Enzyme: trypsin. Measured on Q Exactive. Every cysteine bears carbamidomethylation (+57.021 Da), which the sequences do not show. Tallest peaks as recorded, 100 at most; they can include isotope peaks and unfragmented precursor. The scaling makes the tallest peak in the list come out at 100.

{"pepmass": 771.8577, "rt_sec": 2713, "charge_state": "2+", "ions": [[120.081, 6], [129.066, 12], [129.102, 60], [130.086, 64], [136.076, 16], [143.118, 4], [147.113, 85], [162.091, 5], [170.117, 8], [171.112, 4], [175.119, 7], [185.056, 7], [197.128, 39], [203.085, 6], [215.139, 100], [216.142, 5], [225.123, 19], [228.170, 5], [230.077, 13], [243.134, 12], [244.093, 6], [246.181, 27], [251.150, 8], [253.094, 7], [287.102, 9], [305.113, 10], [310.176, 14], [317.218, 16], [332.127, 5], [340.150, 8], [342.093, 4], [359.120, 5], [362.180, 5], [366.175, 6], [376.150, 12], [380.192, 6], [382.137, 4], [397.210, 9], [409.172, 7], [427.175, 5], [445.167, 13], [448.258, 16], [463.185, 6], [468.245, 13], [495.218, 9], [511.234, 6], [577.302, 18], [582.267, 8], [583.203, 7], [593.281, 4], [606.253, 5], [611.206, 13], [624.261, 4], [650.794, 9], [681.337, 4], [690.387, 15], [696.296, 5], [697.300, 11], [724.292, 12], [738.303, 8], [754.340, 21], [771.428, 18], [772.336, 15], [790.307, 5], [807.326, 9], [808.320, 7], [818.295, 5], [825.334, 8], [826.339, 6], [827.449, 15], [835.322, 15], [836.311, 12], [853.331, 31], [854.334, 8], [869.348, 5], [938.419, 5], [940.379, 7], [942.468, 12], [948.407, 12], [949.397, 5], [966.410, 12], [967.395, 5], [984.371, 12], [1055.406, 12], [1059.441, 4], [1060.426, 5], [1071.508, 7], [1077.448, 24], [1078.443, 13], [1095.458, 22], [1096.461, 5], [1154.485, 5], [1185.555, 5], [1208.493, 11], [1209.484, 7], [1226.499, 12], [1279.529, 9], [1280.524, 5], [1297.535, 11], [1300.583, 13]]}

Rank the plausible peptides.
EIDNEDHLEMAVK
Conf.: very high

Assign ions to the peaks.
y1 at 147.11, y2 at 246.18, y3 at 317.22, y4 at 448.26, y5 at 577.30, y6 at 690.39, y7 at 827.45, y8 at 942.47, y9 at 1071.51, y10 at 1185.56, y10^2+ at 593.28, y11 at 1300.58, y11^2+ at 650.79, b2 at 243.13, b7 at 853.33, b8 at 966.41, b9 at 1095.46, b10 at 1226.50, b11 at 1297.54, y1-18 at 129.10, y1-17 at 130.09, y2-18 at 228.17, b2-18 at 225.12, b3-18 at 340.15, b7-18 at 835.32, b7-17 at 836.31, b8-18 at 948.41, b8-17 at 949.40, b9-18 at 1077.45, b10-18 at 1208.49, b11-18 at 1279.53, a2 at 215.14, a7 at 825.33, a8 at 938.42, AV-28 internal at 143.12, AV internal at 171.11, MA internal at 203.09, DN internal at 230.08, NE internal at 244.09, HL internal at 251.15, DH internal at 253.09, EMA internal at 332.13, DNE internal at 359.12, HLE-18 internal at 362.18, DHL internal at 366.18, HLE internal at 380.19, EDH internal at 382.14, EDHL internal at 495.22, HLEM internal at 511.23, a2 M+1 at 216.14, a7 M+1 at 826.34, b7 M+1 at 854.33, b9-18 M+1 at 1078.44, b9 M+1 at 1096.46, b11-18 M+1 at 1280.52

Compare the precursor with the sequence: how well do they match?
Error in ppm: -1.5 (calculated m/z 771.8589).